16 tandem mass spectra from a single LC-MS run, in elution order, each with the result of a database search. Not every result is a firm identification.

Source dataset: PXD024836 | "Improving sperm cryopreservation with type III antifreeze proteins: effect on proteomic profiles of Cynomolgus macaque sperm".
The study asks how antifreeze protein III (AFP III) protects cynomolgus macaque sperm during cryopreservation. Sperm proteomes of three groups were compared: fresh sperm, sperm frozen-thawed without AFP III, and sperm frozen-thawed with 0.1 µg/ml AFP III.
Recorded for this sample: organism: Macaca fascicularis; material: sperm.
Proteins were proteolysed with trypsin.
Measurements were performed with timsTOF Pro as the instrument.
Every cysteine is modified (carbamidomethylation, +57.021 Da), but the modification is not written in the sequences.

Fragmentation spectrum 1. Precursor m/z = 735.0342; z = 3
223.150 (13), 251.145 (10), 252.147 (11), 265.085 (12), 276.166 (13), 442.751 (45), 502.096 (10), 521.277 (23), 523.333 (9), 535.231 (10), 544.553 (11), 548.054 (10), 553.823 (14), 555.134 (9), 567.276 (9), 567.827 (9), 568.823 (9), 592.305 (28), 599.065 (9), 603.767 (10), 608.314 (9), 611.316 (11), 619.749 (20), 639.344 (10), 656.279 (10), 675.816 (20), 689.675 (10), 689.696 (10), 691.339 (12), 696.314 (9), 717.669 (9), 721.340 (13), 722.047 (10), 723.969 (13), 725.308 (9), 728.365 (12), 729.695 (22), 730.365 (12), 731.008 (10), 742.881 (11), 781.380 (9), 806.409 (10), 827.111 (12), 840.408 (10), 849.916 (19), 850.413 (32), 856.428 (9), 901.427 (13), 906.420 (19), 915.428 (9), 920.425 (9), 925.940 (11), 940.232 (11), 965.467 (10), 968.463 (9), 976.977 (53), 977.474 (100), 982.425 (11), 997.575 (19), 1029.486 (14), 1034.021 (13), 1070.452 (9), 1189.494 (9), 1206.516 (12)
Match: HILAAHQIIHSCTESMVQK (strong)
Share of listed intensity explained: 48%
Stretches of unproven order: H1-I2, A4-I8, C12-T13, V17-K19
Peak labels:
223.150 a2
251.145 b2
442.751 b8++
535.231 y9++
567.827 b10++
592.305 y5
603.767 y10++
721.340 y6
806.409 b14++
840.408 y14-H2O++
849.916 b15++
850.413 b15++ isotope
906.420 b16-H2O++
915.428 b16++
920.425 y16++
968.463 y17-NH3++
976.977 y17++
977.474 y17++ isotope
982.425 y8
997.575 b9
1189.494 y10-NH3
1206.516 y10

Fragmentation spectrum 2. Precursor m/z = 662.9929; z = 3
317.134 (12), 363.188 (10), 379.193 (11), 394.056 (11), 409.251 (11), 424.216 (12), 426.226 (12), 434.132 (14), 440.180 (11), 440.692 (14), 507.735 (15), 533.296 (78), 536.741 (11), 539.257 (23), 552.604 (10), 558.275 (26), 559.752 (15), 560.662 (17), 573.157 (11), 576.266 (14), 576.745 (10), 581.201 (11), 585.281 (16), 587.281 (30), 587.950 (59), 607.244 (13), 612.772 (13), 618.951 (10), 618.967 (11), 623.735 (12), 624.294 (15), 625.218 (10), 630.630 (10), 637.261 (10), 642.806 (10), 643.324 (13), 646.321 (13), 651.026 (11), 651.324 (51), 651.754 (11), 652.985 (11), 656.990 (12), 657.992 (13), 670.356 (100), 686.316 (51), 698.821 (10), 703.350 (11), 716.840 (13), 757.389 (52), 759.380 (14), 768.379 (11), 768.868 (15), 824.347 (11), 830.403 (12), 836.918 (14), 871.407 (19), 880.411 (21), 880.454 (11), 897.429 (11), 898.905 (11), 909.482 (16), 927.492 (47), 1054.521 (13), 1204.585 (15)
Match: VQSHSFPNYGLSHGLTSR (very strong)
Share of listed intensity explained: 54%
Stretches of unproven order: V1-Q2, G10-L11, G14-L15, T16-R18
Peak labels:
363.188 y3
379.193 y7++
440.692 b8-NH3++
533.296 y5
539.257 b5
558.275 y15+++
587.281 y16+++
642.806 y12-NH3++
651.324 y12++
656.990 prec-H2O+++
670.356 y6
686.316 b6
757.389 y7
759.380 y14-H2O++
768.379 y14++
836.918 y15++
871.407 y16-H2O++
880.411 b8-NH3
897.429 b8
909.482 y9-H2O
927.492 y9
1204.585 y11

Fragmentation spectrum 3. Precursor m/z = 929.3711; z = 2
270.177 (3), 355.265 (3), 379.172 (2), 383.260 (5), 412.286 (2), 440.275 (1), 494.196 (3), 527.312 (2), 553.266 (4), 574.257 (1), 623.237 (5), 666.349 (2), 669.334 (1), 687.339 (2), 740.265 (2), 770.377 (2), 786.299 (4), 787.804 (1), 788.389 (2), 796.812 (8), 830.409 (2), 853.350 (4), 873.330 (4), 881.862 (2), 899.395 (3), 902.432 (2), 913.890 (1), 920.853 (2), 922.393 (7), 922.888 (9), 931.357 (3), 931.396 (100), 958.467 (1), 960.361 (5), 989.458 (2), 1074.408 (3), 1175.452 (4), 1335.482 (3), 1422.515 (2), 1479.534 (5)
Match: CSCSYNEQYLNTYR (weak)
Peak labels:
553.266 y4
666.349 y5
920.853 prec-NH3++

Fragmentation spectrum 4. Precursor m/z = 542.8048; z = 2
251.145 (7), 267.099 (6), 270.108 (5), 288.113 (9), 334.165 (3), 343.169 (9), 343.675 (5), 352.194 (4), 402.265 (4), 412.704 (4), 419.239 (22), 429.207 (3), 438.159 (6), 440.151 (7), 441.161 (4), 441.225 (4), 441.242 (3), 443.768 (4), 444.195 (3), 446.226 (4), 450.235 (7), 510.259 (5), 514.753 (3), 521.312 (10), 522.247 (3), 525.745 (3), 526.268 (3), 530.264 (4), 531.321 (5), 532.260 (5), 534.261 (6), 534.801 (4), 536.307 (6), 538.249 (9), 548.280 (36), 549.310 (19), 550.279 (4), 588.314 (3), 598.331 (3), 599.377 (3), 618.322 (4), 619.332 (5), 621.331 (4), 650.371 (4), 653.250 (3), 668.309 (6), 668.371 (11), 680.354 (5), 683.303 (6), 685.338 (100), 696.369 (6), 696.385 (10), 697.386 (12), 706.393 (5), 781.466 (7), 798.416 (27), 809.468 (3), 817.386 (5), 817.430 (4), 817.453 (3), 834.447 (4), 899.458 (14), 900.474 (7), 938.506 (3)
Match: HLQGLFLEK (strong)
Share of listed intensity explained: 11%
Stretches of unproven order: H1-L2, Q3-L5
Peak labels:
251.145 b2
536.307 y4
549.310 b5
696.385 b6
781.466 a7
809.468 b7
817.453 y7-NH3
938.506 b8

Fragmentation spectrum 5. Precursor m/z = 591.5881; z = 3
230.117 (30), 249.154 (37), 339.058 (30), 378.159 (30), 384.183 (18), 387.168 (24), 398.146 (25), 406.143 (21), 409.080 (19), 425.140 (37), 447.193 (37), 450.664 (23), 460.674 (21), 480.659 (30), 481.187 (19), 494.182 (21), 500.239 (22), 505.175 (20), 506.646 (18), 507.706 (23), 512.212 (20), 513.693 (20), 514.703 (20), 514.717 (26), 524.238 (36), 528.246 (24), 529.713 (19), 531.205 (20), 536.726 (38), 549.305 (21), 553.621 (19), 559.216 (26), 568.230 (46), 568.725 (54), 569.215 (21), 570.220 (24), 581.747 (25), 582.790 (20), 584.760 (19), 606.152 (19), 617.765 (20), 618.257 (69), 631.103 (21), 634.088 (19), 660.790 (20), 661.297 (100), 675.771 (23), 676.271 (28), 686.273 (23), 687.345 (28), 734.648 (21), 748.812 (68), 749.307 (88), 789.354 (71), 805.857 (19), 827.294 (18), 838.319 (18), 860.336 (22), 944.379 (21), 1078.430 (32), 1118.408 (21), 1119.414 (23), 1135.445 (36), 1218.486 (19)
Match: YIFDVGCEQHGEYR (very strong)
Share of listed intensity explained: 34%
Stretches of unproven order: Y1-I2, F3-D4, C7-E8, G11-R14
Peak labels:
249.154 a2
524.238 y4
531.205 y8-NH3++
559.216 y9-H2O++
568.230 y9++
617.765 y10++
661.297 y5
748.812 y12++
749.307 y12++ isotope
789.354 y6
1078.430 y8
1118.408 y9-NH3
1119.414 y9-NH3 isotope
1135.445 y9

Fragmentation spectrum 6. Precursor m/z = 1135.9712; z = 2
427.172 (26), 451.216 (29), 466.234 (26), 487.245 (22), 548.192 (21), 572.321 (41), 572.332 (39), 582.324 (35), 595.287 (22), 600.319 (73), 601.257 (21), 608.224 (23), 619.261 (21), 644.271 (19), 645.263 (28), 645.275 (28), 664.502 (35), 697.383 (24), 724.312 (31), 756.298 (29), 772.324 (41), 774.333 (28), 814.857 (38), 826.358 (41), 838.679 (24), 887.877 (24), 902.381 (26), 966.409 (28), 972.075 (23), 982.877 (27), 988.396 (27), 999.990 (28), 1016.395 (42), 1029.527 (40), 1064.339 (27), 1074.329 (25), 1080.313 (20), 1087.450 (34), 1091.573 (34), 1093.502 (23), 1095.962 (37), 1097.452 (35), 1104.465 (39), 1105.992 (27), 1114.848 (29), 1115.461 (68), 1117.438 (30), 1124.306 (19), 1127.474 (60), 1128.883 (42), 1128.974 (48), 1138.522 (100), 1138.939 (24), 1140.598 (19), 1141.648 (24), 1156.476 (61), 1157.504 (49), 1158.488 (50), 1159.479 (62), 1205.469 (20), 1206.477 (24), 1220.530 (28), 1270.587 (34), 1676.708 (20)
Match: FDAYFQEDVPM[Oxidation]STEEQYR (strong)
Share of listed intensity explained: 22%
Stretches of unproven order: F1-Y4, E7-D8, P10-T13, Q16-R18
Peak labels:
466.234 y3
595.287 y4
644.271 b5
724.312 y5
772.324 b6
887.877 y14++
988.396 a8
1016.395 b8
1097.452 b9-H2O
1115.461 b9
1127.474 prec-NH3++
1156.476 y9
1676.708 b14

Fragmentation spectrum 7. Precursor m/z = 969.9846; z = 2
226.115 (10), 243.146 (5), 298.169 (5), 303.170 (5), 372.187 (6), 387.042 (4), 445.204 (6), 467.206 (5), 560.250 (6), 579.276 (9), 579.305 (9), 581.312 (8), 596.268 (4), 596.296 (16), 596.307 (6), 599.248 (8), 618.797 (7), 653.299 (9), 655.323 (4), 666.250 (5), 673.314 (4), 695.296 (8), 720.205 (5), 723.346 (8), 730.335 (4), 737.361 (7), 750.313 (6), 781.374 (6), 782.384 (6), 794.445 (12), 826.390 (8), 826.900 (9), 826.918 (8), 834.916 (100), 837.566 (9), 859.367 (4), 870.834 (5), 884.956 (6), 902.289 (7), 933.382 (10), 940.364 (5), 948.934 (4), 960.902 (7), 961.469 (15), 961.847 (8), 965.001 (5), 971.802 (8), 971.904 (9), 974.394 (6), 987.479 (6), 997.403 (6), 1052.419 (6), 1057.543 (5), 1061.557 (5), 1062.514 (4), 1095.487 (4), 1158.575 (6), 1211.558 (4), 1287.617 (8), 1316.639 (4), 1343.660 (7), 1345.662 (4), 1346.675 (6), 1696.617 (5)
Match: GNVPVEGQTTYTISFTPK (strong)
Share of listed intensity explained: 33%
Stretches of unproven order: G1-V3, P4-E6, G7-Q8, T10-I13, S14-K18
Peak labels:
467.206 internal TTYT
579.276 b6-NH3
579.305 y5
596.296 b6
781.374 b8
834.916 y15++
961.469 prec-NH3++
1057.543 y9
1343.660 y12

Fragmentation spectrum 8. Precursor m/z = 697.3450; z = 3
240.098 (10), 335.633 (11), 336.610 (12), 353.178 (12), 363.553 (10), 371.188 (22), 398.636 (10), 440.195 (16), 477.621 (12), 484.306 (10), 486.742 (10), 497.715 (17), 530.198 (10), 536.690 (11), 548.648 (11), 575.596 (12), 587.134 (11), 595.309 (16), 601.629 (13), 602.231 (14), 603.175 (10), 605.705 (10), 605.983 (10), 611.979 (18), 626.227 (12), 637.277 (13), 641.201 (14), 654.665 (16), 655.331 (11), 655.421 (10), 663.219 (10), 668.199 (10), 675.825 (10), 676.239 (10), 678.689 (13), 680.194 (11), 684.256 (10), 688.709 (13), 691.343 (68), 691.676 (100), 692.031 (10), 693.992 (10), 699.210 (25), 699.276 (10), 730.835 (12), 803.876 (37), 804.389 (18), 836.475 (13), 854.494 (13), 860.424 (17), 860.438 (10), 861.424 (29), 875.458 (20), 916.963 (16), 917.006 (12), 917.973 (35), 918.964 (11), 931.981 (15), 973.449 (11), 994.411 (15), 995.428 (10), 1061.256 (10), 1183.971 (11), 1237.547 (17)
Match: EQLIEKLIEDDKNSQCK (strong)
Share of listed intensity explained: 39%
Stretches of unproven order: E1-Q2, E5-L7, I8-E9, D11-K17
Peak labels:
240.098 b2-H2O
353.178 b3-H2O
371.188 b3
440.195 y7++
484.306 internal LIEK
497.715 y8++
595.309 b5-H2O
655.331 b11-NH3++
691.343 prec-H2O+++
691.676 prec-NH3+++
730.835 y12-NH3++
803.876 y13++
836.475 b7-H2O
854.494 b7
860.438 y14++
916.963 y15++
994.411 y8

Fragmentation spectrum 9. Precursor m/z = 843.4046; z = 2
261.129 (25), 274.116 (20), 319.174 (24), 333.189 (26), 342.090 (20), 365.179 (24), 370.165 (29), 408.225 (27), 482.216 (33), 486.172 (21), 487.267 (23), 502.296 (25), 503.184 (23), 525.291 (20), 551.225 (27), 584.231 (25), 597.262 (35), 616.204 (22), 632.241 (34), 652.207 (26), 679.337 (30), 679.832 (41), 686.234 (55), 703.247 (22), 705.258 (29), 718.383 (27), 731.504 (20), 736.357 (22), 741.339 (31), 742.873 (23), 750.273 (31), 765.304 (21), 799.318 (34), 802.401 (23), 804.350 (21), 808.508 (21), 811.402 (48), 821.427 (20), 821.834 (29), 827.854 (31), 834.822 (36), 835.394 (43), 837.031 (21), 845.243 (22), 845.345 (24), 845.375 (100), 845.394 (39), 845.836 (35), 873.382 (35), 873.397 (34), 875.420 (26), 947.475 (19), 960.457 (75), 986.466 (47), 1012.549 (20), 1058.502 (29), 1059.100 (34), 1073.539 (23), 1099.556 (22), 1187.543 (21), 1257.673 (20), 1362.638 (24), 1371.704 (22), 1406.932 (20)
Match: GSQGPWISSESLYFK (weak)
Peak labels:
960.457 y8
1073.539 y9

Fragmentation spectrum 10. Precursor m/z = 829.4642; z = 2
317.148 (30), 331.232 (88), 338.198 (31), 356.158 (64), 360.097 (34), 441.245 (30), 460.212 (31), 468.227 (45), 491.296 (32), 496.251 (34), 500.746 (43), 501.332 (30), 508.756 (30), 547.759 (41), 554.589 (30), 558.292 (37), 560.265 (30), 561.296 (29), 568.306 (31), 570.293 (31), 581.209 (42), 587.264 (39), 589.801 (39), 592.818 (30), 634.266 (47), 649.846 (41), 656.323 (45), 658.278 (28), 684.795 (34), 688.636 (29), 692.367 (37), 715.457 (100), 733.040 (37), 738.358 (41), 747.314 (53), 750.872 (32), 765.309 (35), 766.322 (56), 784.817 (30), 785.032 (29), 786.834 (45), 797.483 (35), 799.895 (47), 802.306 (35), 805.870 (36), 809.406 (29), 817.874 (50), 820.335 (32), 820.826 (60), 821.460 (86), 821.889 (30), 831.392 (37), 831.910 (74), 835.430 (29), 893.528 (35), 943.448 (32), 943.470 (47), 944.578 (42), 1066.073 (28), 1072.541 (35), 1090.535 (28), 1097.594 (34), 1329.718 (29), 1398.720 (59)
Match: KNEITELDITGLALK (strong)
Share of listed intensity explained: 15%
Stretches of unproven order: K1-D8, I9-T10, G11-L12, L14-K15
Peak labels:
331.232 y3
501.332 y5
568.306 b5-H2O
570.293 b10-H2O++
715.457 y7
943.470 b8
1398.720 b13

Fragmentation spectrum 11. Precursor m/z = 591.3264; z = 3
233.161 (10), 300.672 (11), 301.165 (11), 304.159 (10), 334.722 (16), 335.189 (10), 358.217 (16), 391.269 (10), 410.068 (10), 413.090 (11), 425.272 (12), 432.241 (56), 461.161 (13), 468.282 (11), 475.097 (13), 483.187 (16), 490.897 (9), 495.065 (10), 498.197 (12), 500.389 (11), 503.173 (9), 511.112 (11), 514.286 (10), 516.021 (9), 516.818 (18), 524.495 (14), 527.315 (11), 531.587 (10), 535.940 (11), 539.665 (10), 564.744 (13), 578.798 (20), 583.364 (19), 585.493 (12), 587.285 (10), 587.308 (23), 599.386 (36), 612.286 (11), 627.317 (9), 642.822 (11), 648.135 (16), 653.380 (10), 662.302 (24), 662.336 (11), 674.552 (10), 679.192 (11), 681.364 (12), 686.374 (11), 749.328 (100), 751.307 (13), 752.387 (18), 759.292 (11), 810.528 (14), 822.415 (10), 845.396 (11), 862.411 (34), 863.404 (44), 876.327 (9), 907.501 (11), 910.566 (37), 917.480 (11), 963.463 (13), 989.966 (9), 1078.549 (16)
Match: LKPIFPLTLSDDPTSK (strong)
Share of listed intensity explained: 37%
Stretches of unproven order: L1-F5, P6-L7, T14-K16
Peak labels:
335.189 y3
425.272 internal PLTL
432.241 y4
578.798 y11-NH3++
587.308 y11++
599.386 b5
662.302 y6
749.328 y7
845.396 y8-NH3
862.411 y8
910.566 b8
963.463 y9

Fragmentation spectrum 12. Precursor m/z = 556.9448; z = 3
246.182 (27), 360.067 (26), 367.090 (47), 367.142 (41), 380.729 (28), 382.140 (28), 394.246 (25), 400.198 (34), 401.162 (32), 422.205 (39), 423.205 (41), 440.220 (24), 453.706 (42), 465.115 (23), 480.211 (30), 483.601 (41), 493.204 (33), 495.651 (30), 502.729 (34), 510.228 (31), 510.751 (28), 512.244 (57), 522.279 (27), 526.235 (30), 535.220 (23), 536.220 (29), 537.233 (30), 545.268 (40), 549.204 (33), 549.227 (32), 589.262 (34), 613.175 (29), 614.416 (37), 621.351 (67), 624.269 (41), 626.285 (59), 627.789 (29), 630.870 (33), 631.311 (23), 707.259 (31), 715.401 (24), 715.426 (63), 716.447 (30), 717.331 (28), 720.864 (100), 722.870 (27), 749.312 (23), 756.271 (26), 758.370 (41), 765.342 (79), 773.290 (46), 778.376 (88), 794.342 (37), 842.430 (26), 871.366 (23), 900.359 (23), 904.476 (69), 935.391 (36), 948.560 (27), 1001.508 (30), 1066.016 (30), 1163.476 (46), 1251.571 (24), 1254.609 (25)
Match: LDGIDHNPWVEFVK (strong)
Share of listed intensity explained: 21%
Stretches of unproven order: G3-N7, P8-W9, E11-F12, V13-K14
Peak labels:
246.182 y2
522.279 y4
621.351 y5
720.864 y12++
765.342 b7
778.376 y13++
904.476 y7
1001.508 y8-NH3

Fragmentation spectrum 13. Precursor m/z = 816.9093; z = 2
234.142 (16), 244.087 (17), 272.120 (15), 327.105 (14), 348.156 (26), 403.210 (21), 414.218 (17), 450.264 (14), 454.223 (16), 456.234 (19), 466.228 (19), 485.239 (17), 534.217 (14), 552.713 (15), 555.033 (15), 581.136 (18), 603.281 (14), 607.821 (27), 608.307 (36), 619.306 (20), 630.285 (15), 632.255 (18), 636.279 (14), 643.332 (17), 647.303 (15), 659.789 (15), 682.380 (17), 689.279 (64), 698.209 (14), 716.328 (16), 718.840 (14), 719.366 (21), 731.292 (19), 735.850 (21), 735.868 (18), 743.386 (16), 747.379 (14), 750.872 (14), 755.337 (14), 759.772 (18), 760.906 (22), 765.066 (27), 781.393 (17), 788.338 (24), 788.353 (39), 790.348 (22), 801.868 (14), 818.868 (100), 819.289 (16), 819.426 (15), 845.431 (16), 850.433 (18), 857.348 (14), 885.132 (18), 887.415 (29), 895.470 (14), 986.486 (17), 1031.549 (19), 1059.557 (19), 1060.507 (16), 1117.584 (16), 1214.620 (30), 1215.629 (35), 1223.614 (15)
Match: FAEAPSCLIIQMPR (strong)
Share of listed intensity explained: 15%
Stretches of unproven order: A2-E3, C7-Q11, M12-R14
Peak labels:
348.156 b3
403.210 y3
603.281 b6
607.821 y10++
643.332 y11++
743.386 y13++
1117.584 y9
1214.620 y10
1215.629 y10 isotope

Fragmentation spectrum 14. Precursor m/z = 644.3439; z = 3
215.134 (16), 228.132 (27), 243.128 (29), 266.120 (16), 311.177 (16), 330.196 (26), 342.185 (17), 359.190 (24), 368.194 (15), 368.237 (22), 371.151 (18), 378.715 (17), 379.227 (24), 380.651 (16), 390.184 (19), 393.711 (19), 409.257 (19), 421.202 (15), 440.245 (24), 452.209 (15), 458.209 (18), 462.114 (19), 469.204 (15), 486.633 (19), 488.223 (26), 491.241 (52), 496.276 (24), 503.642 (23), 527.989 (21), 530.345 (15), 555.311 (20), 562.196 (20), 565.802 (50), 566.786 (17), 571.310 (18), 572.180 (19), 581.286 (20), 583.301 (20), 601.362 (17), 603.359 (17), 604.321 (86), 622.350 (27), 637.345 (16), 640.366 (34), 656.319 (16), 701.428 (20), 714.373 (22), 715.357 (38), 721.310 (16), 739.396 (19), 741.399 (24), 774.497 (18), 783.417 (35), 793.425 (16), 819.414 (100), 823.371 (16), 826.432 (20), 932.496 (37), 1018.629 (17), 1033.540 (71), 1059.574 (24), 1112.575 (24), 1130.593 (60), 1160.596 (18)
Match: ELSLASVTPTLSQLTDQK (strong)
Share of listed intensity explained: 43%
Stretches of unproven order: E1-L2, S3-T8, S12-Q13, T15-K18
Peak labels:
215.134 a2
243.128 b2
359.190 internal SLAS
491.241 y4
496.276 b5-H2O
565.802 y10++
583.301 b6-H2O
604.321 y5
714.373 y6-H2O
715.357 y6-NH3
783.417 b8-H2O
819.414 y7
932.496 y8
1033.540 y9
1112.575 y10-H2O
1130.593 y10

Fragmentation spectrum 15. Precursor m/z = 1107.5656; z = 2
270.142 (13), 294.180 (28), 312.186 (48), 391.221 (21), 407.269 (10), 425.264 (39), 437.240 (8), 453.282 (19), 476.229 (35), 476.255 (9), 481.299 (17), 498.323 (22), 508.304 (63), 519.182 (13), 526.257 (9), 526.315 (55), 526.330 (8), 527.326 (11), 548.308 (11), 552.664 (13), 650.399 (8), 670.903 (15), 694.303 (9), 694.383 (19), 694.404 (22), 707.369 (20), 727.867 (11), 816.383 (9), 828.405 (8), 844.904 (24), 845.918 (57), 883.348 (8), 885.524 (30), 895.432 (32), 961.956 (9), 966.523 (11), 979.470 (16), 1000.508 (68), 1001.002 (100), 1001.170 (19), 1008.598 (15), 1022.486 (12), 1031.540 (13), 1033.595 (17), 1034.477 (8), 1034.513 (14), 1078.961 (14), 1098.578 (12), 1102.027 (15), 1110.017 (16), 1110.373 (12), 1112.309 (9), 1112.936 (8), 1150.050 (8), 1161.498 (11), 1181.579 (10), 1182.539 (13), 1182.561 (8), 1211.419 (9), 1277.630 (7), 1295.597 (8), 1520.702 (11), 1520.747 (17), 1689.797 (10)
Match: TLPLTPAPEIFGMNANADITK (strong)
Share of listed intensity explained: 42%
Stretches of unproven order: T1-L2, P6-A7, P8-I10, G12-K21
Peak labels:
270.142 internal TPA
294.180 b3-H2O
312.186 b3
407.269 b4-H2O
498.323 a5
508.304 b5-H2O
526.330 b5
694.404 b7
828.405 y8-H2O
844.904 y16++
895.432 y17++
1000.508 y19++
1001.002 y19++ isotope
1033.595 b10
1034.477 y10
1098.578 prec-H2O++
1181.579 y11
1277.630 y12-NH3
1520.747 y14

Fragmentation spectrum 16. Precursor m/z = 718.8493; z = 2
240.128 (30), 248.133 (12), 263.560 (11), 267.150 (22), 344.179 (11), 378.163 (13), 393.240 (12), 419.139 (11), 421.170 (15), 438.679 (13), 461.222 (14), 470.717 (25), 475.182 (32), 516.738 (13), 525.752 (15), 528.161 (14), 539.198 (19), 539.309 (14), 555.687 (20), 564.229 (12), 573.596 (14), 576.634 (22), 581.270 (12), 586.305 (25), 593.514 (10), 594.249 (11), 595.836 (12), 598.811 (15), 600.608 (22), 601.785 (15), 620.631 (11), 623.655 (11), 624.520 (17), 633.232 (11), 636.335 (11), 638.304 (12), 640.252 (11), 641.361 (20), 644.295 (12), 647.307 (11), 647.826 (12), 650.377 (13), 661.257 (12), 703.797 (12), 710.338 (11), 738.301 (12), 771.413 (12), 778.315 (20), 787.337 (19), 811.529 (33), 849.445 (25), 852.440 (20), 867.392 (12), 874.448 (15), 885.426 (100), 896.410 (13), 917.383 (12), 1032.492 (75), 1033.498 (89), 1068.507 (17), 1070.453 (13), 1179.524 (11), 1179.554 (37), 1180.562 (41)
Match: GTVFFDEFTFVK (strong)
Share of listed intensity explained: 30%
Stretches of unproven order: G1-V3, D6-E7, F8-K12
Peak labels:
641.361 y5
710.338 prec-NH3++
885.426 y7
1032.492 y8
1033.498 y8 isotope
1179.554 y9
1180.562 y9 isotope